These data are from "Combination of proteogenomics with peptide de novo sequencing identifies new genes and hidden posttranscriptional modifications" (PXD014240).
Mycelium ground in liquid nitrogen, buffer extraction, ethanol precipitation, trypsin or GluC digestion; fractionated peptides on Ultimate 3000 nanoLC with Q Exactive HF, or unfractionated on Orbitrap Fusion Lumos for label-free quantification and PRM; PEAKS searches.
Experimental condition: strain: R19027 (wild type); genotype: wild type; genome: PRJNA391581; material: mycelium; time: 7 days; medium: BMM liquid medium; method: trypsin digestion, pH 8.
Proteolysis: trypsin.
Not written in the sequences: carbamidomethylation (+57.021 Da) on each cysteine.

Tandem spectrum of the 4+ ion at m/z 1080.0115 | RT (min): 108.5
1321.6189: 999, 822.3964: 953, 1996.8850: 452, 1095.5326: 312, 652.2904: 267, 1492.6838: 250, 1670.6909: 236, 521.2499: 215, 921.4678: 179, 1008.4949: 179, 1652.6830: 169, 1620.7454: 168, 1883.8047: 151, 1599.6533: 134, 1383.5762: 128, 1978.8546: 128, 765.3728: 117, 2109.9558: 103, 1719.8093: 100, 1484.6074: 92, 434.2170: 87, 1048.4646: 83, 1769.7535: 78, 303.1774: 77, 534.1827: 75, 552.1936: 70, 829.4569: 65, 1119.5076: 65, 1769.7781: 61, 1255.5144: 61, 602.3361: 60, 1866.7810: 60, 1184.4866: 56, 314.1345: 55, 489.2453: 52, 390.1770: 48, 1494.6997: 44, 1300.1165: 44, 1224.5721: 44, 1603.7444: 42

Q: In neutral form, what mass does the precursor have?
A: Take the m/z, subtract 1.00728, multiply what remains by 4, and you get 4316.017 Da.

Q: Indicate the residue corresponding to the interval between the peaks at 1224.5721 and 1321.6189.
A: The observed gap, 97.0468, agrees with the residue mass of proline (P), 97.0528.

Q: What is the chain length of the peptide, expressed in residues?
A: A total of 40 residues.

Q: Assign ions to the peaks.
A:
y3 303.1774
y4 434.2170
y5 521.2499
y6 652.2904
y7 765.3728
y8 822.3964
y9 921.4678
y10 1008.4949
y11 1095.5326
y12 1224.5721
y13 1321.6189
y15 1492.6838
y16 1620.7454
y17 1719.8093
b5 552.1936
b10 1184.4866
b11 1255.5144
b12 1383.5762
b14 1599.6533
b15 1670.6909
b16 1769.7535
b17 1883.8047
b18 1996.8850
b19 2109.9558
b5-H2O 534.1827
b15-H2O 1652.6830
b17-NH3 1866.7810
b18-H2O 1978.8546
int. PES 314.1345
int. FQN 390.1770
int. FQNV 489.2453

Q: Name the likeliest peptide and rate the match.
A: {"N[+0.9840]GDYTPTRYDAQTDAVNIIFQNVVQGNPESSVGLMSMAGR": "strong"}

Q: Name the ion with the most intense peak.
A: Peak at m/z 1321.6189, assigned y13: the last 13 residues (PESSVGLMSMAGR), charge 1+.